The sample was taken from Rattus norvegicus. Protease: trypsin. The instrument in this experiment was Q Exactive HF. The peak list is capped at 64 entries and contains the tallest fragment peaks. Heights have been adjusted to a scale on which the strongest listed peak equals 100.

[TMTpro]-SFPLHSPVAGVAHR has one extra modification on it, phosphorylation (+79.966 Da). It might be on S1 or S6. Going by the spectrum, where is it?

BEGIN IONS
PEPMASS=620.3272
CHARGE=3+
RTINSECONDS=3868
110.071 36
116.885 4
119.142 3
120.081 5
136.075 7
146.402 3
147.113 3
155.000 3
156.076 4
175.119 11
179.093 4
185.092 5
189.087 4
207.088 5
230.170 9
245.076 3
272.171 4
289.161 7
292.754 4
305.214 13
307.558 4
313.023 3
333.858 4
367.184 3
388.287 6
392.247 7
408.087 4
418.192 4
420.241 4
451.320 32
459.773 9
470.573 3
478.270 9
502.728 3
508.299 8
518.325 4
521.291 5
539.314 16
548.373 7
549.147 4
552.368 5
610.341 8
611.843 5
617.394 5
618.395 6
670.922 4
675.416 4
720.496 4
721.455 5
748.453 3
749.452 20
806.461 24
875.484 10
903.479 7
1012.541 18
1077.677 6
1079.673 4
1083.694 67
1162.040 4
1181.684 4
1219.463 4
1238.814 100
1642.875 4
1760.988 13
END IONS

Checked against b1+ at 392.247 and b4+ at 749.452: S6 fits, no fit for S1. The modified site is S6, giving [TMTpro]-SFPLHS[Phospho]PVAGVAHR.

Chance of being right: 0.99
Peak labels:
imm(H)	110.071
imm(F)	120.081
y1+	175.119
whole tag	305.214
b1+	392.247
b6-H3PO4++	478.270
b2+	539.314
y6+	610.341
b9-H3PO4++	611.843
a4+	721.455
b4+	749.452
y8+	806.461
y9-H3PO4+	875.484
y10-H3PO4+	1012.541